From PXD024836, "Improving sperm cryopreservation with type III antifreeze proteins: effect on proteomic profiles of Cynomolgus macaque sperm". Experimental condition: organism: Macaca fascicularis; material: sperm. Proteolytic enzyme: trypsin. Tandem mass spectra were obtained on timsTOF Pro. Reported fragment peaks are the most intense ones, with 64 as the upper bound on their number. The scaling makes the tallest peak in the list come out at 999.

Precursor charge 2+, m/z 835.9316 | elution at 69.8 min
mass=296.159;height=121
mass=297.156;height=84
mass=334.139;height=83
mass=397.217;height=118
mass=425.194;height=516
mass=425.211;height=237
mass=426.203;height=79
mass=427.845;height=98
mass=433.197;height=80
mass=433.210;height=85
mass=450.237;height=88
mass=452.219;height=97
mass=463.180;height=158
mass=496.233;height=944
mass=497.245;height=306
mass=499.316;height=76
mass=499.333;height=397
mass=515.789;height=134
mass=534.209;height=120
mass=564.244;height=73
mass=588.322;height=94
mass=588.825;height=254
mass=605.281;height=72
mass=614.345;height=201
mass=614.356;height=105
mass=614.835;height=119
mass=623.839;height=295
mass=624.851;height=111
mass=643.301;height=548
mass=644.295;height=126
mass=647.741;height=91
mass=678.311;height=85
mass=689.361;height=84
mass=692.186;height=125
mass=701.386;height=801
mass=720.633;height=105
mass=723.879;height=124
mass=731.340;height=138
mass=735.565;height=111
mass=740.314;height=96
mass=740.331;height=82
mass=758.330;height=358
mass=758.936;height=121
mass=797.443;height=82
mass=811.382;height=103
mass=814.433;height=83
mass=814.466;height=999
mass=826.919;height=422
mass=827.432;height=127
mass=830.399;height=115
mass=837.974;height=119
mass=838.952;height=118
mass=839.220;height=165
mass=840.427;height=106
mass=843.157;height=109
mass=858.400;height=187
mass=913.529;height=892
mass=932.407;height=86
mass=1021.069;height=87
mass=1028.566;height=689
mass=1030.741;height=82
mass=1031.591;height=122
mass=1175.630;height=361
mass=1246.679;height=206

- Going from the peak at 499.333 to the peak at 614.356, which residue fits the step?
  The difference is 115.023, which corresponds to aspartate (D), residue mass 115.027.

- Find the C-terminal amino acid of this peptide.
  Arginine [R].

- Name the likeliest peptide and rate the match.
  * [-17.0265]-QIAEAFDVLSDPVKR (confidence 99%)

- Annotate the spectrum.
  y7 814.466 | b5 496.233 | y8 913.529 | y6 701.386 | y9 1028.566 | b6 643.301 | b4 425.194 | precursor-H2O++ 826.919 | y4 499.333 | y10 1175.630 | b7 758.330 | y11++ 623.839 | y11 1246.679 | EAFD internal 463.180 | precursor-NH3++ 827.432 | y13++ 723.879 | b3 296.159 | y11-H2O++ 614.835 | y5 614.356 | y10++ 588.322 | AFD internal 334.139 | b7-H2O 740.331 | y7-NH3 797.443